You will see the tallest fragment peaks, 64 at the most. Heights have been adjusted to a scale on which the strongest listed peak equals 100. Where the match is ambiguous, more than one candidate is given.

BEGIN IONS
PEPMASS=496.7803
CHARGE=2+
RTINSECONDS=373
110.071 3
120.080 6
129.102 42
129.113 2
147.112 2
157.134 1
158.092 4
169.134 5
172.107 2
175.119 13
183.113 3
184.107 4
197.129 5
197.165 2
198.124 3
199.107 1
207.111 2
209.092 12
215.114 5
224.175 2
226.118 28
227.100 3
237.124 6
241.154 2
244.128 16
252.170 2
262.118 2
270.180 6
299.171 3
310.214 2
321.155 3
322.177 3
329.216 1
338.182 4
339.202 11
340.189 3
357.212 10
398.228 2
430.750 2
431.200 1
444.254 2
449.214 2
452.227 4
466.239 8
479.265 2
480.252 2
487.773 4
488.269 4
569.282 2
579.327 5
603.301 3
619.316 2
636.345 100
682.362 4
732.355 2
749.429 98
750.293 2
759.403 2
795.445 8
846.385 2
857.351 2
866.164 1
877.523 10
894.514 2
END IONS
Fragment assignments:
* 175.12 = y1
* 338.18 = y2
* 466.24 = y3
* 579.33 = y4
* 636.35 = y5
* 749.43 = y6
* 877.52 = y7
* 244.13 = b2
* 357.21 = b3
* 158.09 = y1-NH3
* 321.16 = y2-NH3
* 449.21 = y3-NH3
* 619.32 = y5-NH3
* 430.75 = y7-NH3^2
* 226.12 = b2-H2O
* 227.10 = b2-NH3
* 339.20 = b3-H2O
* 340.19 = b3-NH3
* 199.11 = b4-NH3^2
* 329.22 = a3
* 487.77 = parent-H2O^2
* 488.27 = parent-NH3^2
* 299.17 = internal GLQ
* 129.11 = immonium R
ID: DKLGLQYR (99%)
Bond coverage: 7 of 7; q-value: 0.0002

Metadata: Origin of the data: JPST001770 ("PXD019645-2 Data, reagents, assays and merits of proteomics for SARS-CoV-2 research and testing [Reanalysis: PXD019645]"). The proteins underwent trypsin digestion. These spectra were measured on Orbitrap Fusion Lumos.